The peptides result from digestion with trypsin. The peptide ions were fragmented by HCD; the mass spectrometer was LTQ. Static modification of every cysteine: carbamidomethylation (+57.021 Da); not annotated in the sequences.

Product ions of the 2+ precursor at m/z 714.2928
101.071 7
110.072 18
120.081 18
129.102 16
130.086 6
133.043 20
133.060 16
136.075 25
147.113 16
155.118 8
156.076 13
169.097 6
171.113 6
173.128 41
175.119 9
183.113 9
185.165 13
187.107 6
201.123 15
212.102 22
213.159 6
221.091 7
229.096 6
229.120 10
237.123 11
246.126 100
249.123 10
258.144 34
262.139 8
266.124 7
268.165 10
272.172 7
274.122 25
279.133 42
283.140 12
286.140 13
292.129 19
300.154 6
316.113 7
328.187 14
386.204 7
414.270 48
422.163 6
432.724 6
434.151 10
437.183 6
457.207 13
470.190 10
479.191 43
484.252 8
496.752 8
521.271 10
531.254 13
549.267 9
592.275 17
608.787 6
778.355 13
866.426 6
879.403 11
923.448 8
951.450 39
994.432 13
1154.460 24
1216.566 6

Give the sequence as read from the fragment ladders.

With a charge of 2+, the precursor at m/z 714.2928 amounts to 1426.571 Da as a neutral molecule.

We read the y series from the C-terminus, starting from water plus a proton (19.018):
y1 147.113: +128.095 = K
y2 262.139: +115.026 = D
y4 479.191: +217.052 = a gap, perhaps C(+57.02) + G
y5 592.275: +113.084 = L/I
y6 778.355: +186.080 = W
y7 879.403: +101.048 = T
y8 994.432: +115.029 = D
y9 1154.460: +160.028 = C(+57.02)
Difference between MH+ and the last y ion: 273.12 = a gap, perhaps C(+57.02) + L/I, or S + W

Reading the b ions from the N-terminus, with a proton (1.007) as the start:
b2 274.122: +273.115 = a gap, perhaps C(+57.02) + L/I, or S + W
b3 434.151: +160.029 = C(+57.02)

These singly charged ions give only part of the sequence: [gap 273.115]CDTWL[gap 217.052]DK. Each L may be isoleucine.

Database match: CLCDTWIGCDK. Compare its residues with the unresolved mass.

273.115 Da is C(cam)L, whose residues add up to 273.115.
217.052 Da is GC(cam), whose residues add up to 217.052.
Its calculated mass is 1426.568 Da, and the precursor gives 1426.571.

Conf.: secure, 99%
Peak labels: 129.102 -> y1-H2O, 130.086 -> y1-NH3, 133.043 -> a1, 147.113 -> y1, 246.126 -> a2, 262.139 -> y2, 274.122 -> b2, 434.151 -> b3, 479.191 -> y4, 592.275 -> y5, 778.355 -> y6, 879.403 -> y7, 994.432 -> y8, 1154.460 -> y9